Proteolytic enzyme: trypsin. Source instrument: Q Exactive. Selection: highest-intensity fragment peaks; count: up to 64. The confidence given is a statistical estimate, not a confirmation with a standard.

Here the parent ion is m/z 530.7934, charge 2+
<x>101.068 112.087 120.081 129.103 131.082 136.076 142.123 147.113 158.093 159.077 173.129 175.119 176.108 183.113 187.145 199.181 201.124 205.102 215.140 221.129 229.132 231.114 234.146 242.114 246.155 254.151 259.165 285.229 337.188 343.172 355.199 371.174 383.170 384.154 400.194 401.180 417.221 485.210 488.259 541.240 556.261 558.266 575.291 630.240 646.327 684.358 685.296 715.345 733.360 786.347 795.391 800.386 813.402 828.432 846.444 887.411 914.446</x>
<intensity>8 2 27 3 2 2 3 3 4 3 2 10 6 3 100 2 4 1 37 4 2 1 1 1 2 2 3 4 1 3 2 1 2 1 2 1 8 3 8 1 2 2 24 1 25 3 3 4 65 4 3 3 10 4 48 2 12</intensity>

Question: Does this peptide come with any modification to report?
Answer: No reportable modification.

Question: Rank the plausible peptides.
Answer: TLLSASAGNAR
Confidence: 99%

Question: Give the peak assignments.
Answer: 112.09: imm R-NH3, 131.08: int(SA-CO), 158.09: y1-NH3, 159.08: int(SA), 173.13: int(LS-CO), 175.12: y1, 183.11: int(LS-H2O), 187.15: a2, 201.12: int(LS), 215.14: b2, 229.13: y2-NH3, 246.16: y2, 343.17: y3-NH3, 400.19: y4-NH3, 417.22: y4, 488.26: y5, 558.27: y6-NH3, 575.29: y6, 646.33: y7, 715.35: y8-H2O, 733.36: y8, 828.43: y9-H2O, 846.44: y9

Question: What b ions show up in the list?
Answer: b2.